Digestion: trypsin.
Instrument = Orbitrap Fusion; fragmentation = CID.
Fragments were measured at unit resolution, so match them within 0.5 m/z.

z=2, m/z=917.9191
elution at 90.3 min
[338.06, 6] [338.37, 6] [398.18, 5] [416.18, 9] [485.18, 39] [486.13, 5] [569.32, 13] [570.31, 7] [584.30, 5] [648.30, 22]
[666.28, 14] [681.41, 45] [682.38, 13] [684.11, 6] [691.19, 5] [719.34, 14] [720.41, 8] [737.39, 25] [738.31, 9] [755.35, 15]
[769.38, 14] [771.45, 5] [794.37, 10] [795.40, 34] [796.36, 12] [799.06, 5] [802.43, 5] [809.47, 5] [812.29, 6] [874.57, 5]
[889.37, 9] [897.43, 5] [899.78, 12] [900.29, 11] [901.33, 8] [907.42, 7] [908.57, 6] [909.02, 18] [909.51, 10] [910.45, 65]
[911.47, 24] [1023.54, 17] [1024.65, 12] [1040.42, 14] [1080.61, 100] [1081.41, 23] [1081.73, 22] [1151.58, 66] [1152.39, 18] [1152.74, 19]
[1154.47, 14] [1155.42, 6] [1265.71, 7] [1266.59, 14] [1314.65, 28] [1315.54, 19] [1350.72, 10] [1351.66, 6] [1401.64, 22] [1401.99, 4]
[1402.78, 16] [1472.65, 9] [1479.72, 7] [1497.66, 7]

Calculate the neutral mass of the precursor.
M = (m/z − 1.00728) × 2 = 1833.824 Da.

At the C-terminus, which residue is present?
R (arginine).

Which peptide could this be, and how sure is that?
SMGSASYAGIDNPVFYR
Confidence: 0.99

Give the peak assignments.
ion	m/z
y2	338.06
b5-H2O	416.18
y3	485.18
y3 13C	486.13
y4	584.30
b7-H2O	666.28
y5	681.41
y5 13C	682.38
b8	755.35
y14-H2O²⁺	771.45
b9-H2O	794.37
y6	795.40
y6 13C	796.36
b9	812.29
y16²⁺	874.57
a10	897.43
b10-H2O	907.42
precursor-H2O²⁺	909.02
y7	910.45
y7 13C	911.47
y8	1023.54
y8 13C	1024.65
b11	1040.42
y9	1080.61
y10	1151.58
y10 13C	1152.39
b12	1154.47
b12 13C	1155.42
y11	1314.65
y11 13C	1315.54
b14	1350.72
b14 13C	1351.66
y12	1401.64
y13	1472.65
b15-H2O	1479.72
b15	1497.66

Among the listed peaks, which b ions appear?
b8, b9, b11, b12, b14 and b15.

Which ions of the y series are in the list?
y2, y3, y4, y5, y6, y7, y8, y9, y10, y11, y12, y13 and y16.

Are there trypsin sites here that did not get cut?
None present.

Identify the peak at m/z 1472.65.
The peak at m/z 1472.65 belongs to y13, i.e. the last 13 residues (ASYAGIDNPVFYR), charge 1+.